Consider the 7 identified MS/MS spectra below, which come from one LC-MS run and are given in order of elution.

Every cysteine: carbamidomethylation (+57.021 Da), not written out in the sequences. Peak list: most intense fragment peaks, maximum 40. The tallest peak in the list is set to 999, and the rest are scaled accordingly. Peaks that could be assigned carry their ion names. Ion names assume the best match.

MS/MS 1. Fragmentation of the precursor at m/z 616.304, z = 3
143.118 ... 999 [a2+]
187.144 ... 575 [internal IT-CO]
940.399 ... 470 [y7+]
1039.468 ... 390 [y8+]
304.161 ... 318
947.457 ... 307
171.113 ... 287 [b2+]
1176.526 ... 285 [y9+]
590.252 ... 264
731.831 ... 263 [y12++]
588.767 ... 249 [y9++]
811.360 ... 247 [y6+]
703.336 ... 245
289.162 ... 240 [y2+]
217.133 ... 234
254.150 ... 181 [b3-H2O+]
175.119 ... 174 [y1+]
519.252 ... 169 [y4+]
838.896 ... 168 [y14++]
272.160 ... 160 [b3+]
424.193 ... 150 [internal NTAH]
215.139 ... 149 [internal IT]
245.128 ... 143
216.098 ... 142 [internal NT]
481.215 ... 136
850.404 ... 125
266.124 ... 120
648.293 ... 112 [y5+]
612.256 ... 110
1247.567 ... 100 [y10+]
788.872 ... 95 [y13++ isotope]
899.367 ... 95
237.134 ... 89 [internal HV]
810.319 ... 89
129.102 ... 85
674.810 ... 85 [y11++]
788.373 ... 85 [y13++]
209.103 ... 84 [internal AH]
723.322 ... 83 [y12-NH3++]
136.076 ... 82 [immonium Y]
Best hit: GITINTAHVEYETENR
Confidence in the match: confident
Could also be: -
Mods: none

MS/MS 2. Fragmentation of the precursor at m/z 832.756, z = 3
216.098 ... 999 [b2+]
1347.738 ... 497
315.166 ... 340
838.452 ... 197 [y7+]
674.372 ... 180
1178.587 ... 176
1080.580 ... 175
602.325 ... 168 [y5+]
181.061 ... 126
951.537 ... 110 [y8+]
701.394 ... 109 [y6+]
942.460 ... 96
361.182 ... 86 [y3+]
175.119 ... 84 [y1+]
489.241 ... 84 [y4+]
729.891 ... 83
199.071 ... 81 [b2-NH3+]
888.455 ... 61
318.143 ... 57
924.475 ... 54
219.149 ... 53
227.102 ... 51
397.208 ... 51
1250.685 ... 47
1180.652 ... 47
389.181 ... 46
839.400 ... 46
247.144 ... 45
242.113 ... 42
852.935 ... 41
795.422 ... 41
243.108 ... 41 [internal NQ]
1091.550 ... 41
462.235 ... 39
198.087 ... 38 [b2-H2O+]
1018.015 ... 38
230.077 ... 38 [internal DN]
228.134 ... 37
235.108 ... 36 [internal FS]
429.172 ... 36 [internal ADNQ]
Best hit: SQIFSTAADNQPAVDIHVLQGER
Confidence in the match: fairly confident
Could also be: -
Mods: none

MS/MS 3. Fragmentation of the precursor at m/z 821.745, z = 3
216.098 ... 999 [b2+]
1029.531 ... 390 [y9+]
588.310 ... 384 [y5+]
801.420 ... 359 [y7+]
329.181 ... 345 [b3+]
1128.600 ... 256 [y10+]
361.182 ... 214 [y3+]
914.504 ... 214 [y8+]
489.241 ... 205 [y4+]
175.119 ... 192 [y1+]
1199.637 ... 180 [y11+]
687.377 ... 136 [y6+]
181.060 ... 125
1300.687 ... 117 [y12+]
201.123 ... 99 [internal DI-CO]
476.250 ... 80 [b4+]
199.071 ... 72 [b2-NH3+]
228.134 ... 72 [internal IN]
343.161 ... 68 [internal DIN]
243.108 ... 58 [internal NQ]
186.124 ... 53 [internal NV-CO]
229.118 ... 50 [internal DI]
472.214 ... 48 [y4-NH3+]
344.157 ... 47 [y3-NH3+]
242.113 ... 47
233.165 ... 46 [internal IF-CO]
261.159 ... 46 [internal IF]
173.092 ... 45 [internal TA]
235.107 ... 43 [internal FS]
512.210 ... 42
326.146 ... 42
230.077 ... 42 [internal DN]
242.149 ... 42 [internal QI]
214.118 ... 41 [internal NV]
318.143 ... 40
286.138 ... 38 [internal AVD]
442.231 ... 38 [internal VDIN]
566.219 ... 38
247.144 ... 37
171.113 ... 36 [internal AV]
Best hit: SQIFSTAADNQTAVDINVVQGER
Confidence in the match: confident
Could also be: -
Mods: none

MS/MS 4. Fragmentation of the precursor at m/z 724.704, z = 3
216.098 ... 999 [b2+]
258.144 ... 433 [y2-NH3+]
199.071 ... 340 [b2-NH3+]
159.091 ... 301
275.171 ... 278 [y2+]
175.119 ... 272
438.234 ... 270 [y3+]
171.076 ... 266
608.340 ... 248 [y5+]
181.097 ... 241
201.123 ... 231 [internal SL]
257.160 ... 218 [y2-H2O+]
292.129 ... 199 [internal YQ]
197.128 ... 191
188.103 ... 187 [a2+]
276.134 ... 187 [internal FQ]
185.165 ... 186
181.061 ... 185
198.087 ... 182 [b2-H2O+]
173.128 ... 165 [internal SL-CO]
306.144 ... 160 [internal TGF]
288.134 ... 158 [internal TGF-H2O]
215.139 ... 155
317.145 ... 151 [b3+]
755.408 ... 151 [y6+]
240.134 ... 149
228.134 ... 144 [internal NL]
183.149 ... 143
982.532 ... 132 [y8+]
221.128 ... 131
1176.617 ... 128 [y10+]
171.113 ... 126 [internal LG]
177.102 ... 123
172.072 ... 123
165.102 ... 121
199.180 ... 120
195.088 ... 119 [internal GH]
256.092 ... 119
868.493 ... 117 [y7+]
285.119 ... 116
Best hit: TNTGFFQSLGHNLFGLYQK
Confidence in the match: confident
Could also be: -
Mods: none

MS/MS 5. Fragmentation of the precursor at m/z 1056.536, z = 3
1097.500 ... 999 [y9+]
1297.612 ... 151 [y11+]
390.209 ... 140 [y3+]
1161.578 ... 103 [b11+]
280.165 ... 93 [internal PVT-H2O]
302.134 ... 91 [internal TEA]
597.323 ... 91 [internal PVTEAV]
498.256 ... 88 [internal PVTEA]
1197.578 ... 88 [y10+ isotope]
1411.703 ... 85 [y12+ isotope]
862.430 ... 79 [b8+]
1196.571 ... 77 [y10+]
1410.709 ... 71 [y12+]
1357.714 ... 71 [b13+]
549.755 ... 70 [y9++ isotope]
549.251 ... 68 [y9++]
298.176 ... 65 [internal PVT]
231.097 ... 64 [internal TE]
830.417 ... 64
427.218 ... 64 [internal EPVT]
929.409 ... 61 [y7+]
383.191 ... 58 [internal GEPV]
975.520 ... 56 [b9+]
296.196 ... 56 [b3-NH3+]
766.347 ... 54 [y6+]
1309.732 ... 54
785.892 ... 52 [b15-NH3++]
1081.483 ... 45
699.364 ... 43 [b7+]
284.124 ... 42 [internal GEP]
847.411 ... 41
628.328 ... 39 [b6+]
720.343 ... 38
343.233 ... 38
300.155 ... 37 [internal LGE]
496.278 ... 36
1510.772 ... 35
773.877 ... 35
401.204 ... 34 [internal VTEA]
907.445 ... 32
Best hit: LKADAEAYLGEPVTEAVITVPAYFNDSQR
Confidence in the match: fairly confident
Could also be: -
Mods: none

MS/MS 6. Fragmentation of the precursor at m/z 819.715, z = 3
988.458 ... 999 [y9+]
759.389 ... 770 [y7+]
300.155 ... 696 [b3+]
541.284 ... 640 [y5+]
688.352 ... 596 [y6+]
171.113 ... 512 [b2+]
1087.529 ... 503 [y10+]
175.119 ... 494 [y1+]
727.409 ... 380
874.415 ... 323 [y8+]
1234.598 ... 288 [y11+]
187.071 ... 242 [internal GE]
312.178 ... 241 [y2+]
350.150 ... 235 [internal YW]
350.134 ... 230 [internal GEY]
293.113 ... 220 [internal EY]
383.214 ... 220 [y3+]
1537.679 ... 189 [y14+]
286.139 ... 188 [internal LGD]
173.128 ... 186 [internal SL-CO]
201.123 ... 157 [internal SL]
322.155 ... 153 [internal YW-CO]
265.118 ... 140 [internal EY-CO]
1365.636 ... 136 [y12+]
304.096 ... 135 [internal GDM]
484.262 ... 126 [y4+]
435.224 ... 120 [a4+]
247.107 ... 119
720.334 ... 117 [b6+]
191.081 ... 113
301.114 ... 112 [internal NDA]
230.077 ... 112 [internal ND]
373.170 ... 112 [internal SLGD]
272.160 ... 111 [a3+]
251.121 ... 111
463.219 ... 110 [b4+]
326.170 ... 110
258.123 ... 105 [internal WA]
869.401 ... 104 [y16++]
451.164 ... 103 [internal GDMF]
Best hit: LGEYWASLGDMFVNDAFGTAHR
Confidence in the match: confident
Could also be: -
Mods: none

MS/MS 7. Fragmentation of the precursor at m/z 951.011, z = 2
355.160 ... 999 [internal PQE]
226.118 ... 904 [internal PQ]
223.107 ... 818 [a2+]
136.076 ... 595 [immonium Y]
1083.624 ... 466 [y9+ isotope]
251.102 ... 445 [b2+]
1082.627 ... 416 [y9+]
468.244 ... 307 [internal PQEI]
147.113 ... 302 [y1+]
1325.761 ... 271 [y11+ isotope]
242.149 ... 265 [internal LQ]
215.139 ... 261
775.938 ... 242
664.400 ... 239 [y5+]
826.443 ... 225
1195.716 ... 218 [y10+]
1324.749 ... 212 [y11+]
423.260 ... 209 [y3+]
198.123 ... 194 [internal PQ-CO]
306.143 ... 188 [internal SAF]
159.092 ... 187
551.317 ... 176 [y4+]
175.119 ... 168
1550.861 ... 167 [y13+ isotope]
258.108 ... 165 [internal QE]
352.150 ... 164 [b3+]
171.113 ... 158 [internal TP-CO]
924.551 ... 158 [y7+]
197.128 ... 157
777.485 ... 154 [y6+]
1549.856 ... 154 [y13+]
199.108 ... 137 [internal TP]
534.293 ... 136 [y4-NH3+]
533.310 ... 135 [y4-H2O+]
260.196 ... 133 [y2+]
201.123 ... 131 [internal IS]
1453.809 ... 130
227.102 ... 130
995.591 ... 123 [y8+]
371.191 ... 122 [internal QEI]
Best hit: SYTPQEISAFILQYIK
Confidence in the match: confident
Could also be: -
Mods: none

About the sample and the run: Proteins were subjected to digestion with trypsin. The spectra come from Q Exactive, and fragmentation was by HCD.